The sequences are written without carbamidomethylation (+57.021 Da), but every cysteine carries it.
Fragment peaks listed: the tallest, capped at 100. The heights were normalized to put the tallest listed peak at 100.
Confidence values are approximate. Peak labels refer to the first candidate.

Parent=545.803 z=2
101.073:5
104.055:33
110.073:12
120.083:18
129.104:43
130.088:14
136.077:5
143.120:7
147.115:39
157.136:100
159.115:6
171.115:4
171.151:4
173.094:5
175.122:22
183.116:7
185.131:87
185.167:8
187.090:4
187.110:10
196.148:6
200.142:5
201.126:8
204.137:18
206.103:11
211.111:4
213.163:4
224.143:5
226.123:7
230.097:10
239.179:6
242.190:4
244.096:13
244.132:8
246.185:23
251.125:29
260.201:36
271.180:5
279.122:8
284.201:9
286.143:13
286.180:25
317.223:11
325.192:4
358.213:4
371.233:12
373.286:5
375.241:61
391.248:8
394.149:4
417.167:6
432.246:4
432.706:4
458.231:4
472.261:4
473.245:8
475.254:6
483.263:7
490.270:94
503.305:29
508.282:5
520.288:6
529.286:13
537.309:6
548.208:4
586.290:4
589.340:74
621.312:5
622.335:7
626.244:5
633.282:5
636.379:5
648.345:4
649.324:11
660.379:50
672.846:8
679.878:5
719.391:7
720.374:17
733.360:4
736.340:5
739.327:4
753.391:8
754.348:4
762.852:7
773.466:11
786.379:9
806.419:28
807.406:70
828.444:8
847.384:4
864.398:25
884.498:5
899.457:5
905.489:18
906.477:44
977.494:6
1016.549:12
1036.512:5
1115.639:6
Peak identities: 147.12 y1+ +K | 260.20 y2+ +L | 391.25 y3+ +M | 520.29 y4+ +Q[+0.9840] | 649.32 y5+ +E | 720.37 y6+ +A | 807.41 y7+ +S | 906.48 y8+ +V | 185.13 b2+ +AL | 284.20 b3+ +V | 371.23 b4+ +S | 129.10 y1-H2O+ | 130.09 y1-NH3+ | 242.19 y2-H2O+ | 157.14 a2+ | 417.17 int(SAEQ[+0.9840]) | 104.06 Imm-M
Candidates:
1. ALVSAEQ[+0.9840]MLK (prob. 99%)
PTMs: deamidation on Q7
Molecular formula: C47H83N11O16S
Explained intensity: 36%
Residues the ladder does not order: A1-L2

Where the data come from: Recorded for this sample: material: bacterial cells; medium: meat simulation medium; time: exponential growth phase. Cleavage enzyme: trypsin. Instrument used: Q Exactive HF-X. Fragmentation used: HCD.